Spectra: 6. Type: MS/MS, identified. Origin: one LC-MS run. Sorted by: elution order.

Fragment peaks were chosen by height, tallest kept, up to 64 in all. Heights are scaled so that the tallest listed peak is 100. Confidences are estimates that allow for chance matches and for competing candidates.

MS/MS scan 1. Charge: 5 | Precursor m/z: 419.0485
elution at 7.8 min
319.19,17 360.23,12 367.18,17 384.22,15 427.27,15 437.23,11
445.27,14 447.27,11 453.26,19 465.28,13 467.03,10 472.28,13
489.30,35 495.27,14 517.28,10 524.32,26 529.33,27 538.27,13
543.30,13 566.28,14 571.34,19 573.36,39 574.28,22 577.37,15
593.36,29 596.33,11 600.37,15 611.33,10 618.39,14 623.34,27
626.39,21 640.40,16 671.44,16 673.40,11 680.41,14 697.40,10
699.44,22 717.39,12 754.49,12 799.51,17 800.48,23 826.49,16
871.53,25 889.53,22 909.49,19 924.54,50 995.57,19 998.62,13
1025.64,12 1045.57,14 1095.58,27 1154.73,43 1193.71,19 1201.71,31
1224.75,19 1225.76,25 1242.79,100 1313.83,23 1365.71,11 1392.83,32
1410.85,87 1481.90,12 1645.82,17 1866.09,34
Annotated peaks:
m/z 319.19: y3 +TKA
m/z 489.30: y5 +AV
m/z 889.53: y9
m/z 445.27: y9^2
m/z 573.36: y11^2 +KK
m/z 1242.79: y12 +P
m/z 1313.83: y13 +A
m/z 1410.85: y14 +P
m/z 1481.90: y15 +A
m/z 472.28: y5-NH3
m/z 600.37: y6-NH3
m/z 871.53: y9-H2O
m/z 1224.75: y12-H2O
m/z 1225.76: y12-NH3
m/z 1392.83: y14-H2O
m/z 697.40: y14-NH3^2
m/z 924.54: y19-NH3^2
m/z 384.22: internal PAKS
m/z 626.39: internal PKKGSK
First choice: PEPAKSAPAPKKGSKKAVTKA
Assignment confidence: 0.90
Alternatives: n/a
Calculated monoisotopic mass: 2090.2212 Da; Precursor mass error: -7.2 ppm; Precursor neutral mass: 2090.206 Da

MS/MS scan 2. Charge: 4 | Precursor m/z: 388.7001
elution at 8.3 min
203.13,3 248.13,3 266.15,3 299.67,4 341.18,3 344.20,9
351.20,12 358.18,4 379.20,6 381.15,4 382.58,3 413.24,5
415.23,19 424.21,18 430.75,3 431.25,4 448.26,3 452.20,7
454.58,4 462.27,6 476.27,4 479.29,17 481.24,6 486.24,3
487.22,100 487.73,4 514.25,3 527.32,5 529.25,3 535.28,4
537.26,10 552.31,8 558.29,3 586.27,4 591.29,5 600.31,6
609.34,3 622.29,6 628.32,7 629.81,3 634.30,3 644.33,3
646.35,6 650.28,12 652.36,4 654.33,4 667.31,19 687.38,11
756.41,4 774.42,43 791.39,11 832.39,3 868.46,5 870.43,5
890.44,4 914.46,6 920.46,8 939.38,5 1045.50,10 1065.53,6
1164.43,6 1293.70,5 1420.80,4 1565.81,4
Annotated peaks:
m/z 351.20: y3 +GFK
m/z 479.29: y4 +K
m/z 687.38: y6 +AH
m/z 344.20: y6^2
m/z 774.42: y7 +S
m/z 487.22: b5
m/z 650.28: b6 +Y
m/z 537.26: b10^2
m/z 629.81: b12^2 +KG
m/z 462.27: y4-NH3
m/z 756.41: y7-H2O
m/z 379.20: y7-NH3^2
m/z 622.29: a6
First choice: GRASDYKSAHKGFK
Assignment confidence: 0.99
Alternatives: n/a
Calculated monoisotopic mass: 1550.7954 Da; Precursor mass error: -15.5 ppm; Protein's organism: Rattus norvegicus; Precursor neutral mass: 1550.771 Da

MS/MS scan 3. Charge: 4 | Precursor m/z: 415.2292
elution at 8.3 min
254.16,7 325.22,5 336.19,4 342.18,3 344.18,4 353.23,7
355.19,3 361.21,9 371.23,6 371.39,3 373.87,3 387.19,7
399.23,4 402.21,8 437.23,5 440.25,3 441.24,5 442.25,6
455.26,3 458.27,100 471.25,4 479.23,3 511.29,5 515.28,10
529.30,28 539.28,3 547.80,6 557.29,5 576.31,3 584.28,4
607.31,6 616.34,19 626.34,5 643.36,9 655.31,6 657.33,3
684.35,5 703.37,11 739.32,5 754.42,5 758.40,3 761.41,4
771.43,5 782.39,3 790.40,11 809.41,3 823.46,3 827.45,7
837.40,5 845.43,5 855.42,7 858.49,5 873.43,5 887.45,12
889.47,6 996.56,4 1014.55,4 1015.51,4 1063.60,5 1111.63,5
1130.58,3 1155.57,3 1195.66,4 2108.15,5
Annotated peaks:
m/z 361.21: y3 +RVS
m/z 458.27: y4 +P
m/z 529.30: y5 +A
m/z 616.34: y6 +S
m/z 703.37: y7 +S
m/z 790.40: y8 +S
m/z 887.45: y9 +P
m/z 643.36: b6
m/z 344.18: y3-NH3
m/z 440.25: y4-H2O
m/z 441.24: y4-NH3
m/z 511.29: y5-H2O
m/z 387.19: y8-NH3^2
m/z 626.34: b6-NH3
m/z 754.42: b7-NH3
m/z 1111.63: b11-H2O
m/z 254.16: internal PR
m/z 353.23: internal PRV
m/z 515.28: internal PTSTK
First choice: KKPTSTKPSSSAPRVS
Assignment confidence: 0.99
Alternatives: n/a
Calculated monoisotopic mass: 1656.9159 Da; Precursor mass error: -17.0 ppm; Protein's organism: Rattus norvegicus; Precursor neutral mass: 1656.888 Da

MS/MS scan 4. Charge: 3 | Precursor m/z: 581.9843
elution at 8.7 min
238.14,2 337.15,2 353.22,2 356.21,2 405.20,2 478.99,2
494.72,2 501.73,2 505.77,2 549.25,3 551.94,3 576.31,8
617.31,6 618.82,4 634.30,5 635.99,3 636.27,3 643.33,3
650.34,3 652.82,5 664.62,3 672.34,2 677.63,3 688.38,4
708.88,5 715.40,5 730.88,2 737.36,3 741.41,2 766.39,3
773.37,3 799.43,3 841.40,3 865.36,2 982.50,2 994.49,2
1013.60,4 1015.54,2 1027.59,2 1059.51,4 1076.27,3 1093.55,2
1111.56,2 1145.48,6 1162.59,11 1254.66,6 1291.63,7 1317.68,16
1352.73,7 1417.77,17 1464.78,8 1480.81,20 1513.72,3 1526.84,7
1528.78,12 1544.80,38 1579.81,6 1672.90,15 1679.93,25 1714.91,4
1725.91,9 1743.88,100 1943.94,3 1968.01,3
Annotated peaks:
m/z 1317.68: y12
m/z 708.88: y13^2 +V
m/z 1544.80: y14 +Q
m/z 1672.90: y15 +K
m/z 799.43: b15^2
m/z 1480.81: y14-CH4SO
m/z 1579.81: b15-H2O
m/z 576.31: precursor-NH3^3
First choice: AKQVQAERM[+15.9949]SPGGKLK
Assignment confidence: 0.90
Alternatives: n/a
Calculated monoisotopic mass: 1742.9461 Da; Precursor mass error: -8.6 ppm; Protein's organism: Rattus norvegicus; Precursor neutral mass: 1742.931 Da

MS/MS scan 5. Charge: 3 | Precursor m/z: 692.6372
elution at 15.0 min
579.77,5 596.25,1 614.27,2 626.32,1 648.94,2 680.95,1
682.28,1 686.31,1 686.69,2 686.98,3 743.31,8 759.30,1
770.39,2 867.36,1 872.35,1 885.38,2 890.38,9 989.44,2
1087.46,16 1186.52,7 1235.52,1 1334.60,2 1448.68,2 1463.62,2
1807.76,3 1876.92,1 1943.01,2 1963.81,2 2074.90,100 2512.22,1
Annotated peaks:
m/z 614.27: y5
m/z 743.31: y6 +E
m/z 890.38: y7 +F
m/z 989.44: y8 +V
m/z 596.25: y10^2 +SD
m/z 885.38: b8
m/z 1087.46: b10 +SD
m/z 1186.52: b11 +V
m/z 1807.76: b16
m/z 872.35: y7-H2O
First choice: GSKRDPEDSDVFEEDTHL
Assignment confidence: 0.90
Alternatives: n/a
Calculated monoisotopic mass: 2074.9080 Da; Precursor mass error: -8.8 ppm; Protein's organism: Rattus norvegicus; Precursor neutral mass: 2074.890 Da

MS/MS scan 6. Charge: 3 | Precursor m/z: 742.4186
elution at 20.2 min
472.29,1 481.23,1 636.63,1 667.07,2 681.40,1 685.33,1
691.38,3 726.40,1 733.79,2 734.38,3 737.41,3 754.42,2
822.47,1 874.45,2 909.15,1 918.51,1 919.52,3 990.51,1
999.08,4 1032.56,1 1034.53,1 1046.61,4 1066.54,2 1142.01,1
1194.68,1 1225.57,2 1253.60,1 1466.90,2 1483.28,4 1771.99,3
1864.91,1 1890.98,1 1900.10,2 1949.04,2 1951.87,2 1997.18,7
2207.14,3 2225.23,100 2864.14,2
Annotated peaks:
m/z 691.38: y7
m/z 918.51: y9 +NI
m/z 1046.61: y10 +K
m/z 1771.99: y16
m/z 1900.10: y17 +K
m/z 1997.18: y18 +P
m/z 999.08: y18^2
m/z 1066.54: b9
m/z 874.45: b16-H2O^2
m/z 1949.04: b18-NH3
m/z 2225.23: precursor
First choice: NNPKELQELLKNISGSVTLK
Assignment confidence: 0.90
Alternatives: n/a
Calculated monoisotopic mass: 2224.2427 Da; Precursor mass error: -3.9 ppm; Protein's organism: Rattus norvegicus; Precursor neutral mass: 2224.234 Da

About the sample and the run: Taxon: Rattus norvegicus. No digest: the peptides were measured without adding a protease. The spectra were recorded on timsTOF Pro 2.